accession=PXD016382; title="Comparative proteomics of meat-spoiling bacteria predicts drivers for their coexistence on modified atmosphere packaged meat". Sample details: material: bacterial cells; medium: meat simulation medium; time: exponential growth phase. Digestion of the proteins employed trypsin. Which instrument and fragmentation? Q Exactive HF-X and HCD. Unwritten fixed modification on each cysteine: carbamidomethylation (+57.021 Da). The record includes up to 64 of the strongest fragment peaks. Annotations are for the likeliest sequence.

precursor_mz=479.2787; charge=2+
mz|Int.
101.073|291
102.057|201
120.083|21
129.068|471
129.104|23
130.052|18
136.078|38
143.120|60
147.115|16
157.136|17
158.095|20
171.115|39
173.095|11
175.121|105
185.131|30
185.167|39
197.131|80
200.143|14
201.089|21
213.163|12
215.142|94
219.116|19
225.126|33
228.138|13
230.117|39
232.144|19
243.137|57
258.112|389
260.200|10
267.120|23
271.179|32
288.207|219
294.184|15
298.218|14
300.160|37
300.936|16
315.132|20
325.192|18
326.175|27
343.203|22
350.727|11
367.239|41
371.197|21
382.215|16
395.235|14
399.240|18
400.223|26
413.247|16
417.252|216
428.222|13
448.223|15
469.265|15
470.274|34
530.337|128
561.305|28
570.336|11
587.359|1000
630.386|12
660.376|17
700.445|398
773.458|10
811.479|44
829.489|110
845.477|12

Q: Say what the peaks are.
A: 101.073 = a2+, 102.057 = imm. E, 129.068 = b2+, 143.120 = internal-LG-CO, 158.095 = y1-NH3+, 171.115 = internal-LG, 173.095 = internal-AE-CO, 175.121 = y1+, 201.089 = internal-AE, 215.142 = internal-EL-CO, 225.126 = internal-EL-H2O, 230.117 = a3+, 243.137 = internal-EL, 258.112 = b3+, 271.179 = y2-NH3+, 288.207 = y2+, 294.184 = y5++, 300.160 = internal-ELG, 343.203 = a4+, 350.727 = y6++, 371.197 = b4+, 399.240 = y3-H2O+, 400.223 = y3-NH3+, 413.247 = internal-ELGI, 417.252 = y3+, 428.222 = b5+, 470.274 = p-H2O++, 530.337 = y4+, 570.336 = y5-NH3+, 587.359 = y5+, 700.445 = y6+, 811.479 = y7-H2O+, 829.489 = y7+

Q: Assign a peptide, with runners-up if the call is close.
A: GAELGIEIR 99%

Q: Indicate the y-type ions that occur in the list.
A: y1, y2, y3, y4, y5, y6 and y7.

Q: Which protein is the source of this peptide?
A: PTS fructose transporter subunit IIC (CNY62_08395, A0A291BZ62, Brochothrix thermosphacta), residues 194 to 202; the same sequence is also encoded elsewhere (other genes: 1).

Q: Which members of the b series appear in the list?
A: b2, b3, b4 and b5.